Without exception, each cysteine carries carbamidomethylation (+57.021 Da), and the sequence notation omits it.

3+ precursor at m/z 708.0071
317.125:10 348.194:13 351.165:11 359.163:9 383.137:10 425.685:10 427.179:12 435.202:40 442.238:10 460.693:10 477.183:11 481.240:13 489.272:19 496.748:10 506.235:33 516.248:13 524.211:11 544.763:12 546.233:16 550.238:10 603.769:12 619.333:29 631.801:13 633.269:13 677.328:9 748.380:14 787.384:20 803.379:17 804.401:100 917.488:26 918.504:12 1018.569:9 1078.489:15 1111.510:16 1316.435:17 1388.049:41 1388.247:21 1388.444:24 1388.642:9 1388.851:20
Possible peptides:
* GMQTQSAECLVIGQIACQK, 0.90
Modifications: only the fixed ones
Formula: C86H148N26O30S3
Calculated mass: 2121.0017 Da
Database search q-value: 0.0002
Protein match: Selenocysteine-specific elongation factor (EEFSEC, P57772)
Organism: Homo sapiens
Order not shown by the fragments: G1-Q3, T4-Q5, A7-V11, G13-Q14, C17-K19
Peak annotations: b3 = 317.125; y3 = 435.202; y4 = 506.235; b5 = 546.233; y5 = 619.333; b6 = 633.269; y7-NH3 = 787.384; y7 = 804.401; y8 = 917.488

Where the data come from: Species: Homo sapiens. Digest: trypsin. Spectrometer: timsTOF Pro. Processing: isotope clusters collapsed and converted to charge 1; other peaks left as measured.